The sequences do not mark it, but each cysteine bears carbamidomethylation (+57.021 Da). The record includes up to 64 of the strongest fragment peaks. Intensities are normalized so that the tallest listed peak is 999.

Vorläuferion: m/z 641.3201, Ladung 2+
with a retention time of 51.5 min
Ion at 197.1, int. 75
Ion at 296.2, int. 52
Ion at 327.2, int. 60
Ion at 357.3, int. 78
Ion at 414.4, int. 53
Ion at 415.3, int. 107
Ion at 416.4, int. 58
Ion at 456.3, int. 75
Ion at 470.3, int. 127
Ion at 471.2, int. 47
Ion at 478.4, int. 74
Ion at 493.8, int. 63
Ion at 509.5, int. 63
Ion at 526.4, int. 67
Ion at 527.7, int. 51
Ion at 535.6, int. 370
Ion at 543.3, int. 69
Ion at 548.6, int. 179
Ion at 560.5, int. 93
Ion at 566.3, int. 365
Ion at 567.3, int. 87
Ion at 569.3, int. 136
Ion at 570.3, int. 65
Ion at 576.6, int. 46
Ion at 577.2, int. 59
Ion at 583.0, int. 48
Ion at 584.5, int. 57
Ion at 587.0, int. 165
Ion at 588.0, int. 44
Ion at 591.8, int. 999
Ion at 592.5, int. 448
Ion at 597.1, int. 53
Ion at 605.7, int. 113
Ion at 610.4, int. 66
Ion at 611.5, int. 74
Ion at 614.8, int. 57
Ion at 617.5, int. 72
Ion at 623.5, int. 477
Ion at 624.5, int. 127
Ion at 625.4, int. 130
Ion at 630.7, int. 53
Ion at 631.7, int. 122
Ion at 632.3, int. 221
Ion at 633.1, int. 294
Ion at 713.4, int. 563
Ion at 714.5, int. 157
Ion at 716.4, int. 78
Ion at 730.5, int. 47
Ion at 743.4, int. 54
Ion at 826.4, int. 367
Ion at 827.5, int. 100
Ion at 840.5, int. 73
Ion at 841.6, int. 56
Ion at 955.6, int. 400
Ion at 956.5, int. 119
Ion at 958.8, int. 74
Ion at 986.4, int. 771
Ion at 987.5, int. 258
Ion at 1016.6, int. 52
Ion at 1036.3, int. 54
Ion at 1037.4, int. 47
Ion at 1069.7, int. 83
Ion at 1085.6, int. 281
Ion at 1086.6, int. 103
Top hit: VPVCIFGCTTK
Est. probability: 0.99
Mods: only the fixed ones; Formula: C56H92N14O16S2; Matched intensity: 54%; Bonds covered: 6 of 10; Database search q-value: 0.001; From protein: Origin recognition complex subunit 4 (ORC4, P54791); Location: 243-253; Protein's organism: Saccharomyces cerevisiae; Stretches of unproven order: G7-K11
Fragment ions: 197.1 [b2], 296.2 [b3], 357.3 [y6^2], 456.3 [b4], 493.8 [y8^2], 543.3 [y9^2], 566.3 [y5], 567.3 [y5 13C], 569.3 [b5], 570.3 [b5 13C], 591.8 [y10^2], 632.3 [parent-H2O^2], 633.1 [parent-NH3^2], 713.4 [y6], 714.5 [y6 13C], 716.4 [b6], 826.4 [y7], 827.5 [y7 13C], 986.4 [y8], 987.5 [y8 13C], 1016.6 [b9-H2O], 1085.6 [y9], 1086.6 [y9 13C]

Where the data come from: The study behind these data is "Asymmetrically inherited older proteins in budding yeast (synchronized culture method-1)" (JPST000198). The biological material was derived from Saccharomyces cerevisiae. Recorded for this sample: material: mother cells; treatment: alpha-factor synchronization; time: one cell cycle after G1 release; fraction: fraction 23. The protein sample was treated with trypsin for digestion. Mass spectrometer: LTQ Orbitrap. Fragment tolerance: 0.5 m/z.